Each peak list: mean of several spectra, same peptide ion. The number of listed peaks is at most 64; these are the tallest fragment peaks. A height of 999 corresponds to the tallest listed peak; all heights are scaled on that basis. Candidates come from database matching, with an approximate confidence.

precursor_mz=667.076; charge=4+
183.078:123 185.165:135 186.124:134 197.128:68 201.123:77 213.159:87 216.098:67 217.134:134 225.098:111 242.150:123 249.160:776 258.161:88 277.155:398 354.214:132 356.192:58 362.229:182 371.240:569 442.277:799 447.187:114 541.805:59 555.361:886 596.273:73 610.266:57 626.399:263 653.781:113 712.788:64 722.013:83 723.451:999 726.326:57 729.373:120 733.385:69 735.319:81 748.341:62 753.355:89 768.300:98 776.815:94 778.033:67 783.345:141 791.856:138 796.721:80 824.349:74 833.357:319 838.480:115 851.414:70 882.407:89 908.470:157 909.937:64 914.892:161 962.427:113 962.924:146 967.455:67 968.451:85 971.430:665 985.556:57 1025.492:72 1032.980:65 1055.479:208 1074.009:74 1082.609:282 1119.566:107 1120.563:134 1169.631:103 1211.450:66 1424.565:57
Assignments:
* 723.451 = y7
* 555.361 = y5
* 442.277 = y4
* 249.160 = a2
* 371.240 = y3
* 277.155 = b2
* 1082.609 = y10
* 626.399 = y6
* 362.229 = y7²⁺
* 962.924 = b16-H2O²⁺
* 783.345 = b13-H2O²⁺
* 186.124 = y3²⁺
* 354.214 = y3-NH3
* 242.150 = internal IQ
* 838.480 = y8
* 447.187 = internal SPFD
* 225.098 = internal HS
* 1169.631 = y11
* 197.128 = internal PV
* 967.455 = y17²⁺
* 216.098 = internal NT
* 909.937 = y16²⁺
* 541.805 = y10²⁺
* 985.556 = y9
ID: IYIQN[Deamidated]VDHC[Carbamidomethyl]NTHSPFDPAIAPVR
Match confidence: good
Competing matches: IYIQNVDHC[Carbamidomethyl]N[Deamidated]THSPFDPAIAPVR, speculative
Formula: C118H177N33O36S | Theoretical neutral mass: 2664.2755 Da | Matched intensity: 59% | Cleavages seen: 12 of 22 | Species: Escherichia coli | Residues whose order the peaks leave open: I1-Y2, I3-V6, H8-H12, P21-R23

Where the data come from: The origin of the sample is Escherichia coli. Method used for fragmentation: HCD.